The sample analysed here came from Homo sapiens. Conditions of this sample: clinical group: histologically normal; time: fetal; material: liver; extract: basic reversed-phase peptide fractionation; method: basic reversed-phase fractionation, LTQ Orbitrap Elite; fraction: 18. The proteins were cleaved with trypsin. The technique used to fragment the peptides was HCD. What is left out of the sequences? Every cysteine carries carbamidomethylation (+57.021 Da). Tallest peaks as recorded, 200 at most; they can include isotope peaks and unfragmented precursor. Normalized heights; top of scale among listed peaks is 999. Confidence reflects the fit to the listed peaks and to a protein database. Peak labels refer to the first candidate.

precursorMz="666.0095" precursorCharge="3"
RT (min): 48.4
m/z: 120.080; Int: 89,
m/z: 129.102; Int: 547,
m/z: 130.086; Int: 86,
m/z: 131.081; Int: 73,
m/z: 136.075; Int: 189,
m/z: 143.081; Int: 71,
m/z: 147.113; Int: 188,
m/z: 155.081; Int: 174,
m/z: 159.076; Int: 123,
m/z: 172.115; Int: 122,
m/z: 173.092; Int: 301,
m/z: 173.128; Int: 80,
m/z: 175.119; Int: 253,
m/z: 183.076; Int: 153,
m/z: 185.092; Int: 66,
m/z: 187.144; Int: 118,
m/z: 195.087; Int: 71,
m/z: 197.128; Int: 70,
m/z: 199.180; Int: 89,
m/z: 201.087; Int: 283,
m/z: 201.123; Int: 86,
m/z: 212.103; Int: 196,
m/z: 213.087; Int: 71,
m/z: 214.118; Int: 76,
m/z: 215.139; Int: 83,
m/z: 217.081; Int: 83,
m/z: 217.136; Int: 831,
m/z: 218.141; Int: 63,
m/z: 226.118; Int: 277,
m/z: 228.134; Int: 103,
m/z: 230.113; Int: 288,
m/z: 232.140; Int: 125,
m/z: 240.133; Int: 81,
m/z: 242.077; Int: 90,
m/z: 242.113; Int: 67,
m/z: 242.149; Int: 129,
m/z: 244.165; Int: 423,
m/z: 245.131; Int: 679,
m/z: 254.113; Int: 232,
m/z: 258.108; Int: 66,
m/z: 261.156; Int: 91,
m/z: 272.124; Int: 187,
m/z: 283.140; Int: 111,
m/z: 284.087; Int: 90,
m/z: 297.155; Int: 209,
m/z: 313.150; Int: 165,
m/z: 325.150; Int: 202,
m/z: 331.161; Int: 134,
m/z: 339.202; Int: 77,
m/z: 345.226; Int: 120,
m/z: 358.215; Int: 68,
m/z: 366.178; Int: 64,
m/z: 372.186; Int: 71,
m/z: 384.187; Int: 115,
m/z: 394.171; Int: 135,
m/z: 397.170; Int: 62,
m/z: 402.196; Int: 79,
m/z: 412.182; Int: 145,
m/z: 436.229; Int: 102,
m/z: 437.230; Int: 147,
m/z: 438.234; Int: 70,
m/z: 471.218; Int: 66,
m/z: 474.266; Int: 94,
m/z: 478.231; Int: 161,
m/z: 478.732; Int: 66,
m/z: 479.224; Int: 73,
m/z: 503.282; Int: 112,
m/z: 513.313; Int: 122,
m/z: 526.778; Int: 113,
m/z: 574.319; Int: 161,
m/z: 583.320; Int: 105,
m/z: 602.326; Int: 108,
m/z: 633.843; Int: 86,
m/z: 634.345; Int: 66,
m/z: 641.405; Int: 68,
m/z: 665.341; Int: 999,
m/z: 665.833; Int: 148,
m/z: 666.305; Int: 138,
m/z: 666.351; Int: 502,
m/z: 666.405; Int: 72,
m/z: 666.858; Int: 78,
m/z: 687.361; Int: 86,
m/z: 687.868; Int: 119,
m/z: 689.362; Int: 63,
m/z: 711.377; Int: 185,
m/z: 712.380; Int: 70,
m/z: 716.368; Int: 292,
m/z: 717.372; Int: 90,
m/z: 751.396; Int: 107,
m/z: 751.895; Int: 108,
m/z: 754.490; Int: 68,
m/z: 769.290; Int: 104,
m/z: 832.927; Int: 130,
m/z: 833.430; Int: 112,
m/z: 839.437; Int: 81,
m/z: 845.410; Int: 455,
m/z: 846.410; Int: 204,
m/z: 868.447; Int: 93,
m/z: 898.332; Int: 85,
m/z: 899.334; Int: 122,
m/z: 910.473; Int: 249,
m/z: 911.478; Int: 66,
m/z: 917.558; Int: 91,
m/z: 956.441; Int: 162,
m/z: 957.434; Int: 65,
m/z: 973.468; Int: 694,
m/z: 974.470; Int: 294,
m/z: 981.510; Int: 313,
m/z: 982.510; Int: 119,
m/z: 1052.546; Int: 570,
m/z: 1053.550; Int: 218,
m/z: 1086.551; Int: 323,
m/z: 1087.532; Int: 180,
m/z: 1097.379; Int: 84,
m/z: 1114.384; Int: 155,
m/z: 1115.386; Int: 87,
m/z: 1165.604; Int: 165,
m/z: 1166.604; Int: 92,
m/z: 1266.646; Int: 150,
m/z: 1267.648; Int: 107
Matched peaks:
147.11 y1
244.17 y2
503.28 y5
574.32 y6
711.38 y7
839.44 y8
910.47 y9
981.51 y10
1052.55 y11
526.78 y11++
583.32 y12++
633.84 y13++
201.09 b2
272.12 b3
1086.55 b12
129.10 y1-H2O
130.09 y1-NH3
689.36 y14-NH3++
183.08 b2-H2O
254.11 b3-H2O
325.15 b4-H2O
412.18 b5-H2O
173.09 a2
212.10 int. AAS-H2O
214.12 int. AAA
230.11 int. AAS
313.15 int. TQT-H2O
331.16 int. TQT
402.20 int. ATQT
634.35 y13++ 13C
712.38 y7 13C
911.48 y9 13C
982.51 y10 13C
1053.55 y11 13C
Best match: Q(+0.98)AAASATQTIAAAQHAASTPK, probability 0.99
Modified residues: deamidation on Q1
Formula: C83H138N26O31
Calculated mass: 1995.0021 Da
Precursor error: +2.3 ppm
Matched intensity: 33%
Protein: Talin-1 (TLN1, Q9Y490)
Measured neutral mass: 1995.007 Da
Residues whose order the peaks leave open: Q1-A2, A4-Q8, A17-T19